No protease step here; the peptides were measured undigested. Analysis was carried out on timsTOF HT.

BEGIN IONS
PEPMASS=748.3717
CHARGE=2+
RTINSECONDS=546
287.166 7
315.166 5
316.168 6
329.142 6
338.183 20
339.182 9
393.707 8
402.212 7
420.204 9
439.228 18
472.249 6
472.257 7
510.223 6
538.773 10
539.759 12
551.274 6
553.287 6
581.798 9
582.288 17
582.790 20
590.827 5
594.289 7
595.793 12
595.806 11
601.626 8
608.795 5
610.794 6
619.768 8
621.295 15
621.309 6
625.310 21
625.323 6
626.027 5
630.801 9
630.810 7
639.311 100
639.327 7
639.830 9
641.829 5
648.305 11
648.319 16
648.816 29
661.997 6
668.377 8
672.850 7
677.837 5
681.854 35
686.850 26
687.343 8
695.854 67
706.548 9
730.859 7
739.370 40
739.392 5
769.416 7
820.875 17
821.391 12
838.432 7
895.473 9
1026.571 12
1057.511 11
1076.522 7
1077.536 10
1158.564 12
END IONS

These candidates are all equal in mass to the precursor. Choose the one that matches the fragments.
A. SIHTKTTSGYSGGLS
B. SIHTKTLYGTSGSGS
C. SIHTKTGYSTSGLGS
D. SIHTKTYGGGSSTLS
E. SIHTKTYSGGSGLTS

A

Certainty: 99%
What each peak is: 315.17 -> y4-18 | 338.18 -> b3 | 420.20 -> y5 | 439.23 -> b4 | 538.77 -> b10(2+) | 582.29 -> b11(2+) | 582.79 -> b11(2+) iso1 | 610.79 -> b12(2+) | 630.80 -> b13-17(2+) | 639.31 -> b13(2+) | 648.32 -> y13(2+) | 668.38 -> b6 | 686.85 -> b14-18(2+) | 687.34 -> b14-17(2+) | 695.85 -> b14(2+) | 739.37 -> precursor-18(2+) | 769.42 -> b7 | 838.43 -> b8-18 | 895.47 -> b9-18 | 1057.51 -> y11 | 1076.52 -> b10 | 1158.56 -> y12